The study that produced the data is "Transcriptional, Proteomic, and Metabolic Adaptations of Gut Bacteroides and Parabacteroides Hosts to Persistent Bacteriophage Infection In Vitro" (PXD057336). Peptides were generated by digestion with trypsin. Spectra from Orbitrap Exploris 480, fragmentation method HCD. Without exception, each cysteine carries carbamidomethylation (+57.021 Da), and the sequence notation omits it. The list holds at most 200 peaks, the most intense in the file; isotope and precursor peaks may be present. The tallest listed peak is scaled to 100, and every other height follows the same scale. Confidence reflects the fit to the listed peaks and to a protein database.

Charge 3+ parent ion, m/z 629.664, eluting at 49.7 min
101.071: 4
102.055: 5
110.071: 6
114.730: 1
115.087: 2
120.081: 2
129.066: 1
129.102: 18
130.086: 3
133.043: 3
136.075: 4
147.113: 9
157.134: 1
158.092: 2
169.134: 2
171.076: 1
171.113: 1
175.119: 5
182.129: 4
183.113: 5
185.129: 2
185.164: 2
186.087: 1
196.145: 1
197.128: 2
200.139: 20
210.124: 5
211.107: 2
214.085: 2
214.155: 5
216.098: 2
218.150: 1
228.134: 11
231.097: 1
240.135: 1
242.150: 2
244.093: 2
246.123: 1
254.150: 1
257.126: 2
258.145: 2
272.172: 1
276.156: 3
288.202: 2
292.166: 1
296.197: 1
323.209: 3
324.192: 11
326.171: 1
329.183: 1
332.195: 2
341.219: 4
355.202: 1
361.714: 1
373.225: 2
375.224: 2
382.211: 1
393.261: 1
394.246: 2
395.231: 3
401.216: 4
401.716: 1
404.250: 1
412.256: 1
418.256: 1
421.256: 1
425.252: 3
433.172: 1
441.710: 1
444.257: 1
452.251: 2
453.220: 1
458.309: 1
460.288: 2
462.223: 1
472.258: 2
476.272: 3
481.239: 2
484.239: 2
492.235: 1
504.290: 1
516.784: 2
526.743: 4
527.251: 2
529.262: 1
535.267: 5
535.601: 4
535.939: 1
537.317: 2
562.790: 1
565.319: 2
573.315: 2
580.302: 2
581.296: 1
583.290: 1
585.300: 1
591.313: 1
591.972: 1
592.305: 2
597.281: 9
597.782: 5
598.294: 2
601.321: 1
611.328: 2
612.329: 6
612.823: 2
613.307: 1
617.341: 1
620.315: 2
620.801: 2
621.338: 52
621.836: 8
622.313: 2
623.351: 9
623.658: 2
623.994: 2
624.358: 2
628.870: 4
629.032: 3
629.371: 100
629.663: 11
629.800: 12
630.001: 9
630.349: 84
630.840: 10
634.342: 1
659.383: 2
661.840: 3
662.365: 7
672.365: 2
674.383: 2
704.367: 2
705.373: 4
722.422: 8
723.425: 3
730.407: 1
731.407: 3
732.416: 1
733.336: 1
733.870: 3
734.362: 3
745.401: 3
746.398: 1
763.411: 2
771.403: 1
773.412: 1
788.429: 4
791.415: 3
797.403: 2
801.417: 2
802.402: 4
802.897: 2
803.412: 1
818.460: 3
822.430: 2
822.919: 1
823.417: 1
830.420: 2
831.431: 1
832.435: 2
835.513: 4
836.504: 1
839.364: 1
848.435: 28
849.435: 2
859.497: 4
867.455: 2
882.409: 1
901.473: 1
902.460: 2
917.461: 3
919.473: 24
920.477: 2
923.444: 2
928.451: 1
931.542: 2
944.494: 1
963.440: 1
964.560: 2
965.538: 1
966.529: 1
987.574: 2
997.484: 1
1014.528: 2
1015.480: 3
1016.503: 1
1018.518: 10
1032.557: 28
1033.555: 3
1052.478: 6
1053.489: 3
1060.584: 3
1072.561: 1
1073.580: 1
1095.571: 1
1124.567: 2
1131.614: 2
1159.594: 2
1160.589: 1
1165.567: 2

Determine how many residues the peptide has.
17 residues.

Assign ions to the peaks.
mz,ion
102.055,E immonium
110.071,H immonium
129.102,y1-18
130.086,y1-17
133.043,C(cam) immonium
136.075,Y immonium
147.113,y1
171.113,b2
200.139,y2-18
218.150,y2
332.195,y3
361.714,y6^2
382.211,b8^2
393.261,a4
418.256,y7^2
421.256,b4
453.220,b9-18^2
460.288,y4
462.223,b9^2
526.743,b10^2
535.267,y14^3
535.601,y14^3 isotope
535.939,y14^3 2nd isotope
537.317,a6
562.790,y9^2
565.319,b6
583.290,b11^2
591.972,y16^3
592.305,y16^3 isotope
613.307,y10^2
623.351,y5
623.658,parent-18^3
623.994,parent-18^3 isotope
624.358,y5 isotope
629.663,parent^3
630.001,parent^3 isotope
661.840,y11^2
662.365,b7
705.373,y12^2
722.422,y6
723.425,y6 isotope
733.870,y13^2
745.401,b8-18
746.398,b8-18 isotope
763.411,b8
802.402,y14^2
802.897,y14^2 isotope
835.513,y7
923.444,b9
964.560,y8
1052.478,b10
1053.489,b10 isotope
1124.567,y9
1165.567,b11

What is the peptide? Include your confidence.
LGIHGSPTCELVYKNAK (0.99)
Likely interfering peptide: QVLAGESVTVEK, charge 2, m/z 630.35; its peaks: b2 228.134, y2 276.156, b3 341.219, y3 375.224, b4 412.256, y4 476.272, y7 791.415, y8 848.435, y9 919.473, y10 1032.557